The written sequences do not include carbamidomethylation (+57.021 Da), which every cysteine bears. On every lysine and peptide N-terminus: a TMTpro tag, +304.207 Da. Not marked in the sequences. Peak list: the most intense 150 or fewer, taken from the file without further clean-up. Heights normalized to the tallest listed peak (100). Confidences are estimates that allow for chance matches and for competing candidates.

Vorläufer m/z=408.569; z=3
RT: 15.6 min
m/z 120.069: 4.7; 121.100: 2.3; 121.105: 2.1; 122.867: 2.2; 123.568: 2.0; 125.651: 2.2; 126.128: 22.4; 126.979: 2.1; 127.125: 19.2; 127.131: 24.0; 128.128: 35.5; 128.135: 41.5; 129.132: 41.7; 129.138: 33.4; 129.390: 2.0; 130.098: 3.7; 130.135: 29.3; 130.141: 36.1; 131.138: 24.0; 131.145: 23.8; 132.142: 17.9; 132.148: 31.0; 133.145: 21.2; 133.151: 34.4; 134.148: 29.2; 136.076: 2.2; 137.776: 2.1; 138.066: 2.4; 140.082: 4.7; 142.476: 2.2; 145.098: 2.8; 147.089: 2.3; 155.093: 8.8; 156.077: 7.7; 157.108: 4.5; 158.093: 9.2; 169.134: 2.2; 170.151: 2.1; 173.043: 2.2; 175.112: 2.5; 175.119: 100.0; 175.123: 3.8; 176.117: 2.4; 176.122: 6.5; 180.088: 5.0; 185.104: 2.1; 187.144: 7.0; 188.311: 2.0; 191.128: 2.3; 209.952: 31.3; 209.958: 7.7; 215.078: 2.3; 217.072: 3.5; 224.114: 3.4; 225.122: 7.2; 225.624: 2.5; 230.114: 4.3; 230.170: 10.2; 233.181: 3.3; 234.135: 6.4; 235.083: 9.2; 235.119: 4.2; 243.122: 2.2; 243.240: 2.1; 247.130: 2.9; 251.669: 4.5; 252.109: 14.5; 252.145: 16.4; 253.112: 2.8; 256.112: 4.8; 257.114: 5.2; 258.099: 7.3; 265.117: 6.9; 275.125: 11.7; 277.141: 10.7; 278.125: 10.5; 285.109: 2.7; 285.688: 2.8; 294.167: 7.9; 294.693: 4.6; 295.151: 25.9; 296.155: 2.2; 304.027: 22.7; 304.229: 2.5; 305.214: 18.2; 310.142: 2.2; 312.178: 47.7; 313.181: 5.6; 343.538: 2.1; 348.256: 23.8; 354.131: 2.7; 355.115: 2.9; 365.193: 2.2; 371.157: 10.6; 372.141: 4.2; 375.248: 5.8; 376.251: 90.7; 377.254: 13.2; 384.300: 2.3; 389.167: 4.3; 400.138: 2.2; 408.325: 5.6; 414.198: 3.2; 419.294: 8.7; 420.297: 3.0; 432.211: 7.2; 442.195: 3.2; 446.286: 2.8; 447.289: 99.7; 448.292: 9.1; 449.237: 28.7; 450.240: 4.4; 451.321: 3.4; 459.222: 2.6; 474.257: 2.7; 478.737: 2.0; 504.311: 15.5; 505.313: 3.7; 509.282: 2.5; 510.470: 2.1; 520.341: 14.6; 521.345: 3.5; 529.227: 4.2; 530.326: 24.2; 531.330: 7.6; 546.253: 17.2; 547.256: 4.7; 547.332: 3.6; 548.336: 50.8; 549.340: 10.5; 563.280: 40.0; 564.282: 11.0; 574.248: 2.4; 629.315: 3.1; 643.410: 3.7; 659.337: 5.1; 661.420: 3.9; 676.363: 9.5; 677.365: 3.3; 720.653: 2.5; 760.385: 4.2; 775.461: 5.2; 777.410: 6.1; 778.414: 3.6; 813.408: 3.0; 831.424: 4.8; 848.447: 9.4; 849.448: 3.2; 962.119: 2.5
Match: AATINHHR, 99%
Chemical formula: C46[13C]7H87N17[15N]2O14 | Explained intensity: 77% | Backbone bonds with an ion: 7 of 7 | Source protein: Long-chain fatty acid transport protein 2 (Slc27a2, P97524) | Position in protein: 234-241 | Organism: Rattus norvegicus | Neutral mass: 1222.685 Da | Residues the ladder does not order: none
Assignments: reporter at 126.128; reporter at 127.125; reporter at 127.131; reporter at 128.128; reporter at 128.135; reporter at 129.132; reporter at 129.138; reporter at 130.135; reporter at 130.141; reporter at 131.138; reporter at 131.145; reporter at 132.142; reporter at 132.148; reporter at 133.145; reporter at 133.151; reporter at 134.148; y1-H2O at 157.108; y1-NH3 at 158.093; y1 at 175.119; y1 iso1 at 176.122; NH-CO internal at 224.114; y3++ at 225.122; y3++ iso1 at 225.624; HH-CO internal at 247.130; NH internal at 252.109; NH internal iso1 at 253.112; HH internal at 275.125; y2-H2O at 294.167; y2-NH3 at 295.151; y2-NH3 iso1 at 296.155; cleaved tag at 305.214; y2 at 312.178; y2 iso1 at 313.181; a1 at 348.256; INH internal at 365.193; b1 at 376.251; b1 iso1 at 377.254; NHH internal at 389.167; a2 at 419.294; a2 iso1 at 420.297; y3-NH3 at 432.211; b2 at 447.289; b2 iso1 at 448.292; y3 at 449.237; y3 iso1 at 450.240; a3 at 520.341; a3 iso1 at 521.345; b3-H2O at 530.326; b3-H2O iso1 at 531.330; y4-NH3 at 546.253; y4-NH3 iso1 at 547.256; b3 at 548.336; b3 iso1 at 549.340; y4 at 563.280; y4 iso1 at 564.282; b4-H2O at 643.410; y5-NH3 at 659.337; b4 at 661.420; y5 at 676.363; y5 iso1 at 677.365; y6-NH3 at 760.385; b5 at 775.461; y6 at 777.410; y6 iso1 at 778.414; y7-NH3 at 831.424; y7 at 848.447; y7 iso1 at 849.448

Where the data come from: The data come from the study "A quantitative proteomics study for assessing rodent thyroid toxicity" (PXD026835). Sample: Rattus norvegicus. Sample conditions: strain: Wistar (RjHan:WI), male; material: liver; fraction: 1. Proteolysis: trypsin. The mass spectrometer used was Q Exactive HF, with HCD as the fragmentation method.